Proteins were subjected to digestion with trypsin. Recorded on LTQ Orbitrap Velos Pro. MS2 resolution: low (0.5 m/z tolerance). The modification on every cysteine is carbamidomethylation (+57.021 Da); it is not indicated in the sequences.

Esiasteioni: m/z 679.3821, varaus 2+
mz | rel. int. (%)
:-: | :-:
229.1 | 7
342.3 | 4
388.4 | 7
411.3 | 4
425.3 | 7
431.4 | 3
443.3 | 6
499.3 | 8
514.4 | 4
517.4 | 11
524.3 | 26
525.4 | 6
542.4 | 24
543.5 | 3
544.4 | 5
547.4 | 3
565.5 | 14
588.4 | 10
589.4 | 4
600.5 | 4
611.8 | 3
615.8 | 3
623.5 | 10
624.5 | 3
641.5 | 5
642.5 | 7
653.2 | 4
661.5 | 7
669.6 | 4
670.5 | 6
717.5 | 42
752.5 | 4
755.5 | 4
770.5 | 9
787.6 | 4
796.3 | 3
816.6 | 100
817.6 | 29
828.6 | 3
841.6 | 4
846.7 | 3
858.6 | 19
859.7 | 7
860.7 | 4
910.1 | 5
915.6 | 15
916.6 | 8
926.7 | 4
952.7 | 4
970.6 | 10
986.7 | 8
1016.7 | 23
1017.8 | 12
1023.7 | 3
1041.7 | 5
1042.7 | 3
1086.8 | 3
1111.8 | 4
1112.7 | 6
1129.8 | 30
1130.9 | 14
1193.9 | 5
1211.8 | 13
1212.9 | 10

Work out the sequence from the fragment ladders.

Taking the precursor at m/z 679.3821 with its charge of 2+, we get a neutral mass of 1356.750 Da.

y series, reading in from the C-terminus, initial value water plus a proton (19.018):
y? 388.4: +369.4 = residues not identified by this step
y? 517.4: +129.0 = E
y? 588.4: +71.0 = A
y? 717.5: +129.1 = E
y? 816.6: +99.1 = V
y? 915.6: +99.0 = V
y? 1016.7: +101.1 = T
y? 1129.8: +113.1 = L/I
Remaining mass between the last y ion and MH+: 228.0 = a gap that fits D + L/I, or E + V, or M + P, or N + N (order open)

b ladder, starting at 1.007 for a proton, read from the N-terminus:
b? 342.3: +341.3 = residues not identified by this step
b? 443.3: +101.0 = T
b? 542.4: +99.1 = V
b? 641.5: +99.1 = V
b? 770.5: +129.0 = E
b? 841.6: +71.1 = A
b? 970.6: +129.0 = E
b? 1041.7: +71.1 = A
b? 1211.8: +170.1 = a gap that fits A + V, or G + L/I (order open)
What is left from the last b ion to MH+ less water: 127.9 = K/Q

Sequence with mass gaps: [228.0]LTVVEAEA[170.1](K/Q). Read L as L or I.

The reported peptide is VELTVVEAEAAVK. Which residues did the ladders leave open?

VE accounts for the 228.0 gap (calc. 228.111).
AV accounts for the 170.1 gap (calc. 170.106).
Its calculated mass is 1356.750 Da, and the precursor gives 1356.750.

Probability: 0.99
Fragment matches: b3 at 342.3 | y4 at 388.4 | b4-H2O at 425.3 | b4 at 443.3 | a5 at 514.4 | y5 at 517.4 | b5-H2O at 524.3 | b5 at 542.4 | b5 isotope at 543.5 | y11(2+) at 565.5 | y6 at 588.4 | y6 isotope at 589.4 | b6-H2O at 623.5 | b6-H2O isotope at 624.5 | b6 at 641.5 | prec-H2O(2+) at 670.5 | y7 at 717.5 | b7-H2O at 752.5 | b7 at 770.5 | y8 at 816.6 | y8 isotope at 817.6 | b8 at 841.6 | y9 at 915.6 | y9 isotope at 916.6 | b9-H2O at 952.7 | b9 at 970.6 | y10 at 1016.7 | y10 isotope at 1017.8 | b10-H2O at 1023.7 | b10 at 1041.7 | b10 isotope at 1042.7 | y11 at 1129.8 | y11 isotope at 1130.9 | b12 at 1211.8 | b12 isotope at 1212.9